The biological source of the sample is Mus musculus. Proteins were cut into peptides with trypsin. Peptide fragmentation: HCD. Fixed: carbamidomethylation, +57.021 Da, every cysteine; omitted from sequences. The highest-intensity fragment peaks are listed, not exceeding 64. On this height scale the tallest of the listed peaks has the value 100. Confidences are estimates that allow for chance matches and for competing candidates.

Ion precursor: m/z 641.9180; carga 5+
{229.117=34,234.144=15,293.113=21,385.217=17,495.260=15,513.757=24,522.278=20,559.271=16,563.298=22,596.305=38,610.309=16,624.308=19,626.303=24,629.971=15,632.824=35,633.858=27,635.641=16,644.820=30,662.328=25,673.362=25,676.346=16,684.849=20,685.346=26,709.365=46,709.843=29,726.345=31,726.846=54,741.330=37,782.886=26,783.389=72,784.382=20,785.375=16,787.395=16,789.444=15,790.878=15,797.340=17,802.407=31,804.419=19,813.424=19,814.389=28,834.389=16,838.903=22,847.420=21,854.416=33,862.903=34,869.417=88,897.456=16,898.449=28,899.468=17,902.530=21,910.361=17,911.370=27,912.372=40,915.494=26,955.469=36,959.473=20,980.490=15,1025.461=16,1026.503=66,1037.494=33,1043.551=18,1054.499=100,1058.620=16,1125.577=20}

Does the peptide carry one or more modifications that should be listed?
The answer is no.

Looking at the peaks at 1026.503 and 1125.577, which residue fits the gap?
Subtraction gives 99.074, which matches the residue mass of valine (V) (99.068).

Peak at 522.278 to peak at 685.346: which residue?
The residue matching the gap of 163.068 is tyrosine (Y), residue mass 163.063.

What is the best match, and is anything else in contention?
RLDHYEKPELSLGSYEYVATLDYCRK (confidence 99%)

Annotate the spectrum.
626.303 (y4), 741.330 (y5), 854.416 (y6), 955.469 (y7), 1026.503 (y8), 513.757 (y8(2+)), 1125.577 (y9), 563.298 (y9(2+)), 644.820 (y10(2+)), 790.878 (y12(2+)), 834.389 (y13(2+)), 862.903 (y14(2+)), 385.217 (b3), 522.278 (b4), 685.346 (b5), 229.117 (b5(3+)), 814.389 (b6), 684.849 (b11(2+)), 813.424 (b14(2+)), 959.473 (b16(2+)), 632.824 (b10-NH3(2+)), 676.346 (b11-NH3(2+)), 804.419 (b14-H2O(2+))

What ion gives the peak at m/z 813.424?
Peak at m/z 813.424, assigned b14(2+): the first 14 residues (RLDHYEKPELSLGS), charge 2+.

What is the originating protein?
SEC24 homolog D, COPII coat complex component (Sec24d, Q6NXL1), residues 408 to 433.